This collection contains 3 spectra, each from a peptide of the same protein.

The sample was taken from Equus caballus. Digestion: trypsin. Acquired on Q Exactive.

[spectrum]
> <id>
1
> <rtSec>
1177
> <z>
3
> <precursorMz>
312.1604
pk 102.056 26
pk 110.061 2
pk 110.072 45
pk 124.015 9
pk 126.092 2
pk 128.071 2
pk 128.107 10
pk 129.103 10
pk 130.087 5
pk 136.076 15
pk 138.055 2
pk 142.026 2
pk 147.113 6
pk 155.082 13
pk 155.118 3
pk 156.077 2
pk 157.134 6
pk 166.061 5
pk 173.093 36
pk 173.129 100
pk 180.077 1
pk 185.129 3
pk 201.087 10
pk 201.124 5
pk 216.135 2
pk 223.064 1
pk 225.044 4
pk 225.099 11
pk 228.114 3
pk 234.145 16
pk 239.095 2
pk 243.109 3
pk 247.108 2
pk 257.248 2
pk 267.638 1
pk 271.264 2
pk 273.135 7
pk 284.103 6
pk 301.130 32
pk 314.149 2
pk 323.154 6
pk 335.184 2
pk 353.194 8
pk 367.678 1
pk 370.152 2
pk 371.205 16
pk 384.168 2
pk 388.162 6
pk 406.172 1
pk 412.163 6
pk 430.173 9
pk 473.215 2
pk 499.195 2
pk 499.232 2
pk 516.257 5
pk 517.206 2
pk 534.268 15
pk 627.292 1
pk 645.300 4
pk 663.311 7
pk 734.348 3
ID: SLAEYHSK (99%)
Peaks accounted for:
147.113  y_1
234.145  y_2
371.205  y_3
534.268  y_4
267.638  y_4²⁺
663.311  y_5
734.348  y_6
367.678  y_6²⁺
201.124  b_2
129.103  y_1-H2O
130.087  y_1-NH3
216.135  y_2-H2O
353.194  y_3-H2O
516.257  y_4-H2O
645.300  y_5-H2O
323.154  y_5-H2O²⁺
173.129  a_2
157.134  int LA-CO
173.093  int AE-CO
185.129  int LA
201.087  int AE
225.099  int HS
273.135  int YH-CO
301.130  int YH
370.152  int YHS-H2O
388.162  int YHS
412.163  int EYH-H2O
430.173  int EYH
517.206  int EYHS
102.056  imm. E
110.072  imm. H
136.076  imm. Y

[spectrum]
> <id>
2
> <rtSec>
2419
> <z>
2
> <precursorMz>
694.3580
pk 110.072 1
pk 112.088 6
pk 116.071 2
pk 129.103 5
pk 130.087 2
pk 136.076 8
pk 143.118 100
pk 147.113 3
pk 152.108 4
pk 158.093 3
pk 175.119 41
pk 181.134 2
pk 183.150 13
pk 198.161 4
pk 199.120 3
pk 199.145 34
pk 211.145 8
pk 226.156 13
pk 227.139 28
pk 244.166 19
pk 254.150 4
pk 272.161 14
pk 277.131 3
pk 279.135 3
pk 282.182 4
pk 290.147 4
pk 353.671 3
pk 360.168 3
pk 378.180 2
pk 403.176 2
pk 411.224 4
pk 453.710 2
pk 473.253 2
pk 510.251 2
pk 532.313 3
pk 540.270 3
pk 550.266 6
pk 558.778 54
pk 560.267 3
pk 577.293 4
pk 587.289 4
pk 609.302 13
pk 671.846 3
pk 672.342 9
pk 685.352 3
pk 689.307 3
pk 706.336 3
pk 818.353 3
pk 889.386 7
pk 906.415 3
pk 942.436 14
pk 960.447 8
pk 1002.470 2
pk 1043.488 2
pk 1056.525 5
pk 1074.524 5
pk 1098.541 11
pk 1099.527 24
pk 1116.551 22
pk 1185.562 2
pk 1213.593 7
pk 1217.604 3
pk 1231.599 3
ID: (cam)-LTPLAEEMRDR (90%)
Peaks accounted for:
175.119  y_1
290.147  y_2
577.293  y_4
706.336  y_5
353.671  y_5²⁺
906.415  y_7
453.710  y_7²⁺
510.251  y_8²⁺
1116.551  y_9
558.778  y_9²⁺
1217.604  y_10
609.302  y_10²⁺
272.161  b_2
1213.593  b_10
158.093  y_1-NH3
560.267  y_4-NH3
689.307  y_5-NH3
818.353  y_6-NH3
889.386  y_7-NH3
1002.470  y_8-NH3
1099.527  y_9-NH3
550.266  y_9-NH3²⁺
254.150  b_2-H2O
143.118  a_1
244.166  a_2
685.352  p-H2O²⁺
183.150  int PL-CO
211.145  int PL
282.182  int PLA
403.176  int MRD
411.224  int PLAE
540.270  int PLAEE
112.088  imm. R-NH3

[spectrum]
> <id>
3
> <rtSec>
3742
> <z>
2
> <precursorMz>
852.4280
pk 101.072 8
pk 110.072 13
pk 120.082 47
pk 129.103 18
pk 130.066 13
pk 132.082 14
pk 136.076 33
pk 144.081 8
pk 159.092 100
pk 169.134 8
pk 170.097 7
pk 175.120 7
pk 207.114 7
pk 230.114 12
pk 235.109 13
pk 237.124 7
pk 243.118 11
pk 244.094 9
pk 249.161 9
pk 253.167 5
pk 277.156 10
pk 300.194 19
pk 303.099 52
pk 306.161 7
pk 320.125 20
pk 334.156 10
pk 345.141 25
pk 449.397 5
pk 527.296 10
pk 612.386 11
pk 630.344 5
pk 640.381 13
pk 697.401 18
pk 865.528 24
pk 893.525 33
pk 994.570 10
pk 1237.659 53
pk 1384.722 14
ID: LREQLGPVTQDFWD (99%)
Peaks accounted for:
320.125  y_2
527.296  b_4
640.381  b_5
697.401  b_6
893.525  b_8
994.570  b_9
1237.659  b_11
1384.722  b_12
253.167  b_2-NH3
612.386  a_5
865.528  a_8
230.114  int TQ
244.094  int QD
306.161  int FW-CO
334.156  int FW
345.141  int TQD
101.072  imm. Q
120.082  imm. F
159.092  imm. W

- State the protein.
  Apolipoprotein A-I (APOA1, A0A9L0RR06).

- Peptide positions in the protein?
  LREQLGPVTQDFWD (83-96), LTPLAEEMRDR (149-159), SLAEYHSK (196-203).

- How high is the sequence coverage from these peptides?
  That is 33 of 251 residues, so 13%.